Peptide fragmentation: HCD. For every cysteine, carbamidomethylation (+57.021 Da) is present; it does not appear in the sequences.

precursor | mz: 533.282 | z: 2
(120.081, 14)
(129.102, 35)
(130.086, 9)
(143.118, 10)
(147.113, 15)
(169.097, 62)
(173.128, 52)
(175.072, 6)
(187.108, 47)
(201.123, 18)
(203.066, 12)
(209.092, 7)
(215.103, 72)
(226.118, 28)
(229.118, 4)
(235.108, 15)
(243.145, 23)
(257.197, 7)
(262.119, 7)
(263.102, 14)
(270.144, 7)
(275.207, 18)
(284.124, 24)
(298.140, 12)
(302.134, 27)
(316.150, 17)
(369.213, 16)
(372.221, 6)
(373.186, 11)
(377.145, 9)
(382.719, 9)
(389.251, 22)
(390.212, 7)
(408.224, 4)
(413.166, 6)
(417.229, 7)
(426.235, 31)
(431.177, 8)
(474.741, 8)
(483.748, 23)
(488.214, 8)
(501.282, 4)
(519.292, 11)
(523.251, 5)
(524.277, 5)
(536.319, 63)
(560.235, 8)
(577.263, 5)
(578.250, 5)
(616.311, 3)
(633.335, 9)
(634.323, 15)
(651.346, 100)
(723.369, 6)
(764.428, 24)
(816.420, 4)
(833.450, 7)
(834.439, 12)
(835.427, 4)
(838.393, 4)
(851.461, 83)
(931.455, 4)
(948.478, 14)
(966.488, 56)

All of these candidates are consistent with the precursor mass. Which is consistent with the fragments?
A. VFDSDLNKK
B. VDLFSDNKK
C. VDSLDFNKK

C, that is, VDSLDFNKK. Count the b and y ions that match: 5 for A, 8 for B and 13 for C.

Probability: 99%
Assigned peaks: {"y(5)": 651.346, "y(7)": 851.461, "b(2)": 215.103, "y(4)": 536.319, "y(8)": 966.488, "int SL-CO": 173.128, "a(2)": 187.108, "y(1)-H2O": 129.102, "y(7) 2+": 426.235, "b(3)": 302.134, "y(6)": 764.428, "b(3)-H2O": 284.124, "y(8) 2+": 483.748, "int NK": 243.145, "y(3)": 389.251, "int SL": 201.123, "y(2)": 275.207, "int DSL": 316.150, "int DF-CO": 235.108, "y(5)-NH3": 634.323, "y(1)": 147.113, "y(8)-H2O": 948.478, "F immonium": 120.081, "int DF": 263.102, "int DSL-H2O": 298.140, "y(7)-NH3": 834.439, "int DS": 203.066, "y(4)-NH3": 519.292, "y(1)-NH3": 130.086, "y(5)-H2O": 633.335, "y(6) 2+": 382.719, "int DFN": 377.145, "y(8)-H2O 2+": 474.741, "int DSLD": 431.177, "int FN": 262.119, "y(7)-H2O 2+": 417.229, "int FNK": 390.212, "y(2)-H2O": 257.197, "y(7)-H2O": 833.450, "y(3)-NH3": 372.221, "int DS-CO": 175.072, "precursor-H2O 2+": 524.277, "int LD": 229.118}